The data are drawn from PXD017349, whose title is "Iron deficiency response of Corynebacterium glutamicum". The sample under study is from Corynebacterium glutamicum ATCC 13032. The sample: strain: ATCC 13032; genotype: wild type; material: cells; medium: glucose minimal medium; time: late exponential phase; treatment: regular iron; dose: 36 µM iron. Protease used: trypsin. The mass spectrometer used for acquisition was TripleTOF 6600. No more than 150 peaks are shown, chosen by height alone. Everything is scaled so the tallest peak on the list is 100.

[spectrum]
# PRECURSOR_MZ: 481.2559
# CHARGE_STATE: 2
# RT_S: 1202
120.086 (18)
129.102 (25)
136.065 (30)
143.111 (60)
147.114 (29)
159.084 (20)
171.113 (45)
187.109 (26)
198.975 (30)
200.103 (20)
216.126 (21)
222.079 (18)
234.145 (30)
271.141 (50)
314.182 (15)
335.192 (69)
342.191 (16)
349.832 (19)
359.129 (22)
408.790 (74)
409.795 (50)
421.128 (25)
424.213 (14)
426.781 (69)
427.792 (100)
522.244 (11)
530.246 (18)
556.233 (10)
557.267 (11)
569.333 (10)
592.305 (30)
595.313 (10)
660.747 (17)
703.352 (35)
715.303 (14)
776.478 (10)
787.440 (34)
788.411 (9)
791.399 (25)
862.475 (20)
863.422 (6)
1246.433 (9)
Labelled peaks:
147.114	y1
234.145	y2
335.192	y3
592.305	y5
791.399	y7
171.113	b2
129.102	y1-H2O
703.352	y6-NH3
424.213	b5-NH3
271.141	int(AAQ)
Match: VAAQAWTSK
Match probability: 99%
Molecular formula: C43H68N12O13
Calculated mass: 960.5029 Da
Precursor mass error: -5.9 ppm
Bond coverage: 5 of 8
Protein match: Predicted membrane components of an uncharacterized iron-regulated ABC-type transporter SufB (Cgl1563, Q8NQ76)
Residues: 95-103
Observed mass: 960.497 Da
Order not fixed by the main ion series: V1-A2, A3-Q4, A5-W6